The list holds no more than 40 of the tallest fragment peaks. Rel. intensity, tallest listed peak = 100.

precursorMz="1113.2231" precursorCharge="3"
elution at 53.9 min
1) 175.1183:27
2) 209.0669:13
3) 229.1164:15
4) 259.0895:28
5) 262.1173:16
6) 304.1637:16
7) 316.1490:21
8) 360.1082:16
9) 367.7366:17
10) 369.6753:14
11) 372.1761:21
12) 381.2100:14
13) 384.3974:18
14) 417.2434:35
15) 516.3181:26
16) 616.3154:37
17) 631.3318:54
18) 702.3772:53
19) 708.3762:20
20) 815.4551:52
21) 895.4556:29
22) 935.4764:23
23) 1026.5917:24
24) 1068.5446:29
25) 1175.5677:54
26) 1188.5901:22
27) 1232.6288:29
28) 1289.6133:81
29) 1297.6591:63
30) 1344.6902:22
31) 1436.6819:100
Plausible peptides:
- LIVHSLFEEYLSVEELFNDNMLADVIER, strong, 90%
Elemental formula: C151H233N35O48S
Calculated mass: 3336.6588 Da
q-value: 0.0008
Precursor neutral mass: 3336.647 Da
Peak annotations:
1) 175.1183:27 y1
2) 209.0669:13 unassigned
3) 229.1164:15 internal VE
4) 259.0895:28 internal EE
5) 262.1173:16 internal FN
6) 304.1637:16 y2
7) 316.1490:21 internal SVE
8) 360.1082:16 unassigned
9) 367.7366:17 unassigned
10) 369.6753:14 unassigned
11) 372.1761:21 internal EEL
12) 381.2100:14 unassigned
13) 384.3974:18 unassigned
14) 417.2434:35 y3
15) 516.3181:26 y4
16) 616.3154:37 b10²⁺
17) 631.3318:54 y5
18) 702.3772:53 y6
19) 708.3762:20 unassigned
20) 815.4551:52 y7
21) 895.4556:29 unassigned
22) 935.4764:23 unassigned
23) 1026.5917:24 unassigned
24) 1068.5446:29 unassigned
25) 1175.5677:54 y10
26) 1188.5901:22 unassigned
27) 1232.6288:29 unassigned
28) 1289.6133:81 y11
29) 1297.6591:63 unassigned
30) 1344.6902:22 unassigned
31) 1436.6819:100 y12

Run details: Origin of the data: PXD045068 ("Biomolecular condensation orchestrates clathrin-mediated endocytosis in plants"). The biological source of the sample is Arabidopsis thaliana. PSB-D Arabidopsis cell suspension cultures expressing AtEH1-linker-TurboID; biotinylated proteins streptavidin-enriched and digested; LC-MS/MS on Q Exactive; Mascot search; enrichment scored against unrelated-bait TurboID datasets. Experimental condition: strain: PSB-D; material: cell suspension culture. For digestion, trypsin was used. The instrument was Q Exactive.